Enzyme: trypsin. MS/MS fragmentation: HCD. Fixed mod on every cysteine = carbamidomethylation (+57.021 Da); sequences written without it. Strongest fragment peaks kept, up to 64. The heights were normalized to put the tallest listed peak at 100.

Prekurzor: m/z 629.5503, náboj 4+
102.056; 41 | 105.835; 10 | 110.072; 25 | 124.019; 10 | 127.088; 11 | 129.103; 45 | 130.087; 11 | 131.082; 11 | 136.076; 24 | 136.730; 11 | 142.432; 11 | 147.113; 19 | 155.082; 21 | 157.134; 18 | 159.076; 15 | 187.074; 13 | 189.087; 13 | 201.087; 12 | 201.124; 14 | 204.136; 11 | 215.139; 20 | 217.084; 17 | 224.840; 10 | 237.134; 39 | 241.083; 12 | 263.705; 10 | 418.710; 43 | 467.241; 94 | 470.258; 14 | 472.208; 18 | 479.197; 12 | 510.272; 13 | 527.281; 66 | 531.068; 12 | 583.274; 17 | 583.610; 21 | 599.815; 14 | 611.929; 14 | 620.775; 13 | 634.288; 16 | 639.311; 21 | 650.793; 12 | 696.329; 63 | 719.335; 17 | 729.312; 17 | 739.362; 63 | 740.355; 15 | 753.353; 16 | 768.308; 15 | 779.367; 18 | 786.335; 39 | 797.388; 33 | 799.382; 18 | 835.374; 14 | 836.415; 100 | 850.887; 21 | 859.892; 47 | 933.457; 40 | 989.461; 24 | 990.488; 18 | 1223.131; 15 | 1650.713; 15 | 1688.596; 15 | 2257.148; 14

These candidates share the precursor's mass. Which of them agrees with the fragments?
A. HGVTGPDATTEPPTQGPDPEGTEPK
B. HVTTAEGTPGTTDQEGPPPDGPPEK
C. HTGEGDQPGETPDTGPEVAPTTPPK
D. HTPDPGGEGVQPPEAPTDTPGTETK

B

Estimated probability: 0.99
Ion assignments: E immonium (102.06) | H immonium (110.07) | int. PG-CO (127.09) | y1-H2O (129.10) | y1-NH3 (130.09) | int. GT-CO (131.08) | y1 (147.11) | int. PG (155.08) | int. GT (159.08) | int. AE (201.09) | int. VT (201.12) | b2 (237.13) | y8^2 (418.71) | y9^2 (467.24) | y4 (470.26) | b5 (510.27) | y5 (527.28) | b6 (639.31) | b7 (696.33) | y7 (739.36) | b8-H2O (779.37) | b8 (797.39) | y8 (836.42) | y17-H2O^2 (850.89) | y17^2 (859.89) | y9 (933.46) | y10 (990.49)